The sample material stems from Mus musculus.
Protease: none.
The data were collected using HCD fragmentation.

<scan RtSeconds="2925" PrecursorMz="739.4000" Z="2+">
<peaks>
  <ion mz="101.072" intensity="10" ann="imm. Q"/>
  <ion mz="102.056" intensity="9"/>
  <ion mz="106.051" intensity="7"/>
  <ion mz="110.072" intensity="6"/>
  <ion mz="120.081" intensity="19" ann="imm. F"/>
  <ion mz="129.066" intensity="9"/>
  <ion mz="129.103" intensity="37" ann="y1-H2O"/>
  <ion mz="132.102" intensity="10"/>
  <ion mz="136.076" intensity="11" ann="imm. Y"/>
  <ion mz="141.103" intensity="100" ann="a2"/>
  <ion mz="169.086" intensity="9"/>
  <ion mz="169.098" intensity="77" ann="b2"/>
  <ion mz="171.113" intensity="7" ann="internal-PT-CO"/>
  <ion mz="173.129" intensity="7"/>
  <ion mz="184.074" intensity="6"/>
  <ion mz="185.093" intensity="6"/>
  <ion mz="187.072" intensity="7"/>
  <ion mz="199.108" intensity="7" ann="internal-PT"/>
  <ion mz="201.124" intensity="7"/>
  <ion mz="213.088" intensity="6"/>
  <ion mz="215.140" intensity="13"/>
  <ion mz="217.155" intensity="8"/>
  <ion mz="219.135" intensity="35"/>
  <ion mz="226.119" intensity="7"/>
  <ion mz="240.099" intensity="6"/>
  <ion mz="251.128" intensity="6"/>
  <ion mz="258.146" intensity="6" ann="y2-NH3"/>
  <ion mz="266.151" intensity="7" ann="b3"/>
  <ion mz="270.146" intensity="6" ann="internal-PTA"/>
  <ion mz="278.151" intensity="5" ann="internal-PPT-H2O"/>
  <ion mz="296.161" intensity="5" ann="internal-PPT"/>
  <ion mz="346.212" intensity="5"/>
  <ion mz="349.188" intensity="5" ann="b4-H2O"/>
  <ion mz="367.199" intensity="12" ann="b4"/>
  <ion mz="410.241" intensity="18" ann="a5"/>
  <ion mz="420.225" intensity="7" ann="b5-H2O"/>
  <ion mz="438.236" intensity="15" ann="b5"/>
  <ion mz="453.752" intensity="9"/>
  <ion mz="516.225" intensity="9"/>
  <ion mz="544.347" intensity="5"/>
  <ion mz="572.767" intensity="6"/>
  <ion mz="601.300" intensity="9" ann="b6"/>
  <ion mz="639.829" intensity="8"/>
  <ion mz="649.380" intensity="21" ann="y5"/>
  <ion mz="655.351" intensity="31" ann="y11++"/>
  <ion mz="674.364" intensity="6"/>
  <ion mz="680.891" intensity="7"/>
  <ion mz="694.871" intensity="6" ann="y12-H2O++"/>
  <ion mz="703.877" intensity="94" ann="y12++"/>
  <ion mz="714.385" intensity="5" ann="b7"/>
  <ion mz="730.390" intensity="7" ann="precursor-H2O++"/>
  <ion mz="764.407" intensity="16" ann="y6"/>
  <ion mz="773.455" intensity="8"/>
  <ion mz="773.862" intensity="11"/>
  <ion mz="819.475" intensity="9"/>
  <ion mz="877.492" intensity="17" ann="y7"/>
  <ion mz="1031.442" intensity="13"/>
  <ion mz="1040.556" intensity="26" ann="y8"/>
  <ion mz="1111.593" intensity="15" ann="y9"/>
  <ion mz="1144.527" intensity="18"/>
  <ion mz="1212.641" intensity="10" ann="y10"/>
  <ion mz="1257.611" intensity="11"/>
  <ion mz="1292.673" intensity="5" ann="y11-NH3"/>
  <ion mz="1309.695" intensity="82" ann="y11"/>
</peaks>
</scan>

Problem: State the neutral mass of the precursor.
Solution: 1476.785 Da, calculated as (m/z − 1.00728) × 2.

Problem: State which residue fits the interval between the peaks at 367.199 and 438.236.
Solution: It works out to 71.037, which fits alanine (A) (residue mass 71.037).

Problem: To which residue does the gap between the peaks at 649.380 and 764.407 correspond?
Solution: The spacing of 115.027 matches aspartate (D), whose residue mass is 115.027.

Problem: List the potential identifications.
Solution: APPTAYIDFARQK (very strong)

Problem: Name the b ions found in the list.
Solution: b2, b3, b4, b5, b6 and b7.

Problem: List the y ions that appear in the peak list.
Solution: y5, y6, y7, y8, y9, y10, y11 and y12.